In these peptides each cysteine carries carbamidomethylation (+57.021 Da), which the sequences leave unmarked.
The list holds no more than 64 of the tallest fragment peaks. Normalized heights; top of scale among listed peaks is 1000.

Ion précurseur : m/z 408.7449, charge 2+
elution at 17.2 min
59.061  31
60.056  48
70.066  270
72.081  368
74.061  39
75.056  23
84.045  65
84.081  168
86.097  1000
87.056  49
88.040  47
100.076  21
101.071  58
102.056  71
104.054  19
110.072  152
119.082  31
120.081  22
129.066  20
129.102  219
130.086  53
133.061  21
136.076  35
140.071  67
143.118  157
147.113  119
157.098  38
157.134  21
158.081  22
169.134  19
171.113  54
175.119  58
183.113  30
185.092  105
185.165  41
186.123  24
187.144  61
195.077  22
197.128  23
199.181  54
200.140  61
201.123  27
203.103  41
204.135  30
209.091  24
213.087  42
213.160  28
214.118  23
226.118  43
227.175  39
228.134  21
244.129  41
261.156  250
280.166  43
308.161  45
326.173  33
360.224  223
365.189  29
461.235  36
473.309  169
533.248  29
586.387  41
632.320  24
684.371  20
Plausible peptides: {"ETIIVNK": 0.99}
Theoretical neutral mass: 815.4753 Da
Precursor mass error: -0.0 ppm
Cleavages seen: 5 of 6
Peaks accounted for: 72.08 -> immonium V | 74.06 -> immonium T | 84.05 -> immonium E-H2O | 84.08 -> immonium K-NH3 | 86.10 -> immonium L/I | 87.06 -> immonium N | 102.06 -> a1 | 129.10 -> y1-H2O | 130.09 -> y1-NH3 | 147.11 -> y1 | 185.17 -> int(IV-CO) | 186.12 -> int(VN-CO) | 199.18 -> int(II-CO) | 203.10 -> a2 | 213.09 -> b2-H2O | 213.16 -> int(IV) | 214.12 -> int(VN) | 227.18 -> int(II) | 244.13 -> y2-NH3 | 261.16 -> y2 | 326.17 -> b3-H2O | 360.22 -> y3 | 473.31 -> y4 | 586.39 -> y5

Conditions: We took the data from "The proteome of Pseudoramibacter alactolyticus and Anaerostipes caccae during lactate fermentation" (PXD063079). The study's record names Anaerostipes caccae and Pseudoramibacter alactolyticus. Sample details: material: cells; time: mid-exponential phase. Digestion was done with trypsin. Spectra from Q Exactive, fragmentation method HCD.